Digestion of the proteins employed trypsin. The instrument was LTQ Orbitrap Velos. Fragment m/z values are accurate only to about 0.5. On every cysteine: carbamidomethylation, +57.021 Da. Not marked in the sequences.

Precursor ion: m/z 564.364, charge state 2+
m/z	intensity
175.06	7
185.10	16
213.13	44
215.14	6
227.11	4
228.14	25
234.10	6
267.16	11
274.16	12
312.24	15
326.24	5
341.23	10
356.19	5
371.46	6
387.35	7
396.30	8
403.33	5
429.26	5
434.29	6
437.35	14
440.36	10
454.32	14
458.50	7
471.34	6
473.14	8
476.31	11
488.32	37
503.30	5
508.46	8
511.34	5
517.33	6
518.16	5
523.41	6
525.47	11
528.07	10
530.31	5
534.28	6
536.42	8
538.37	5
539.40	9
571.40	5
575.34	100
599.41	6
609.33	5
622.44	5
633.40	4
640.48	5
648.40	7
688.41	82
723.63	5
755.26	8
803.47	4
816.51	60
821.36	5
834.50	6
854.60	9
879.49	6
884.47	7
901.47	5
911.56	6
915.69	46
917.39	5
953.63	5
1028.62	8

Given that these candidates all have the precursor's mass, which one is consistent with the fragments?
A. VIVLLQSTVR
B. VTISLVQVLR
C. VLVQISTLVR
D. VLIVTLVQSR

Option: C; peptide: VLVQISTLVR. Matching the b and y ions to the spectrum gives 11 for A, 4 for B, 16 for C and 7 for D.

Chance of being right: 0.99
Peak labels: [(175.06, "y1"), (185.10, "a2"), (213.13, "b2"), (274.16, "y2"), (312.24, "b3"), (387.35, "y3"), (440.36, "b4"), (471.34, "y4-NH3"), (488.32, "y4"), (536.42, "b5-NH3"), (575.34, "y5"), (622.44, "b6-H2O"), (640.48, "b6"), (688.41, "y6"), (816.51, "y7"), (854.60, "b8"), (915.69, "y8"), (953.63, "b9"), (1028.62, "y9")]